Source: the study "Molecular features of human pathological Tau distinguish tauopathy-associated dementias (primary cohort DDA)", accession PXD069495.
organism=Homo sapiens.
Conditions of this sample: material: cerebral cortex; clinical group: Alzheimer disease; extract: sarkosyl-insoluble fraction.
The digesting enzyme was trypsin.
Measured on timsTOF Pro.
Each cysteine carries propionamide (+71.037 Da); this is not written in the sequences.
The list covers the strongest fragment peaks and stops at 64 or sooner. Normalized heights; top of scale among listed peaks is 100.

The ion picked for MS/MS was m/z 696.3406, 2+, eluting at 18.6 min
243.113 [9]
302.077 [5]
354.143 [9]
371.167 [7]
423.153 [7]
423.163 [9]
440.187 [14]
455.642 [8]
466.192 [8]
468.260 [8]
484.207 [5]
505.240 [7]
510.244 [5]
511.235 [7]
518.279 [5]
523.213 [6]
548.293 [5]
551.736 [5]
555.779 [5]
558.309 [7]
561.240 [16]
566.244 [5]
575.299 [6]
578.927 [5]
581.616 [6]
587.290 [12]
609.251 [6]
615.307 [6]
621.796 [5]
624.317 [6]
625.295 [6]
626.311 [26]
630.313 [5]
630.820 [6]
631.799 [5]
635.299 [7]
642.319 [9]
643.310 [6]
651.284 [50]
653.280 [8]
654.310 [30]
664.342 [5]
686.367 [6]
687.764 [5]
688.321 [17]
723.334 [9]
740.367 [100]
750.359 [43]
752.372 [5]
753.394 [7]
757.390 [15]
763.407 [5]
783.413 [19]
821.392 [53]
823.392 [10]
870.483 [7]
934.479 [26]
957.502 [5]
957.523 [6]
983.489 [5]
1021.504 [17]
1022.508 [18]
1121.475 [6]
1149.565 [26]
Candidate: NQQSLAVSNM[Oxidation]GAR, 0.99
PTMs: oxidation on M10
Elemental formula: C54H94N20O21S
Monoisotopic mass: 1390.6623 Da
Mass error: +3.1 ppm
Share of listed intensity explained: 44%
Backbone bonds with an ion: 6 of 12
Measured neutral mass: 1390.667 Da
Residues the ladder does not order: N1-Q2, S8-R13
Identified fragments: 243.113 b2, 354.143 b3-NH3, 371.167 b3, 440.187 b4-H2O, 575.299 y11^2, 587.290 y6-CH4SO, 624.317 b6-H2O, 625.295 b6-NH3, 630.313 y12-H2O^2, 630.820 y12-H2O^2 iso1, 642.319 b6, 651.284 y6, 664.342 precursor-CH4SO^2, 750.359 y7, 757.390 y8-CH4SO, 821.392 y8, 870.483 y9-CH4SO, 934.479 y9, 1021.504 y10, 1022.508 y10 iso1, 1149.565 y11